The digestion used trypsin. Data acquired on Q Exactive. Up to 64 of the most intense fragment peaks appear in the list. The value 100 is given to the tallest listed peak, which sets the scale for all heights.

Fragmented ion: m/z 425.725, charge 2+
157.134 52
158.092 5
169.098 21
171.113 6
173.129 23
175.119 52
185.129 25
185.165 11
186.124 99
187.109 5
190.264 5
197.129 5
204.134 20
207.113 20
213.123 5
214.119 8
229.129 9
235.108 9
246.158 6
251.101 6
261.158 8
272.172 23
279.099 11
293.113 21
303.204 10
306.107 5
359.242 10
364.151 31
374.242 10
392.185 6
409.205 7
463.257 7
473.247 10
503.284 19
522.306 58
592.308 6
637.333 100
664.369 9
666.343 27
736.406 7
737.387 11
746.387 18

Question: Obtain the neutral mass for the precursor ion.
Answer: With 1.00728 as the proton mass, (m/z − 1.00728) × 2 = 849.435 Da.

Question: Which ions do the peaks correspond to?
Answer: 175.12 y1 +R, 246.16 y2 +A, 359.24 y3 +I, 522.31 y4 +Y, 637.33 y5 +D, 736.41 y6 +V, 214.12 b2 +NV, 158.09 y1-17, 229.13 y2-17, 186.12 a2, 157.13 int. IA-28, 185.13 int. IA, 279.10 int. DY, 392.19 int. DYI

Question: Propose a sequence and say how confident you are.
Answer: NVDYIAR - 99%

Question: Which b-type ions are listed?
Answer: b2.

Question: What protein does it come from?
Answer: Aspartate aminotransferase (AAT1_2, B5YN39, Thalassiosira pseudonana), residues 401 to 407.

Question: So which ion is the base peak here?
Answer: The peak at m/z 637.333 comes from y5, that is, the last 5 residues (DYIAR), charge 1+.

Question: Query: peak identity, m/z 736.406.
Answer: The m/z 736.406 peak is y6, meaning the last 6 residues (VDYIAR), charge 1+.